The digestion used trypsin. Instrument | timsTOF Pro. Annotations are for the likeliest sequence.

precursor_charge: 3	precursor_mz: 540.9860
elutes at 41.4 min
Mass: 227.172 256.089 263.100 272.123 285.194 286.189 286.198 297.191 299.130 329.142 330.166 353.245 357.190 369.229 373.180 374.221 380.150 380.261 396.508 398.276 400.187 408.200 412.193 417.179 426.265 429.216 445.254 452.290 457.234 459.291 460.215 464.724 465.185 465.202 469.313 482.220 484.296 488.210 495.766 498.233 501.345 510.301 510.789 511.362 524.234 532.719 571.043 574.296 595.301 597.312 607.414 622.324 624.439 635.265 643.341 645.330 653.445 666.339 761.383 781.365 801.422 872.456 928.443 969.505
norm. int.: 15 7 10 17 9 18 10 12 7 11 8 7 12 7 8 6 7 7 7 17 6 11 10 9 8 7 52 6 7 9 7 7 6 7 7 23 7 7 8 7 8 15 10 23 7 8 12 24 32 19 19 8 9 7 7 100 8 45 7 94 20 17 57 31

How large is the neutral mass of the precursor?
1619.936 Da, found by subtracting 1.00728 from the m/z and multiplying the difference by 3.

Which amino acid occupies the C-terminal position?
R (arginine).

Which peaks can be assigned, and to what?
y3 = 374.221; y4 = 445.254; y5 = 574.296; y6 = 645.330; y8 = 801.422; y9 = 872.456; y10 = 969.505; b2 = 227.172; b5 = 426.265; y3-NH3 = 357.190; a5 = 398.276; internal-AEA = 272.123

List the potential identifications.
{"LLAGALLPAGVAEAAQR": "confident"}
Probable co-eluting peptide: GPFDAIFC(cam)R [z=2] - b4 = 417.179; y3 = 482.220; b5 = 488.210; y4 = 595.301; y5 = 666.339; y6 = 781.365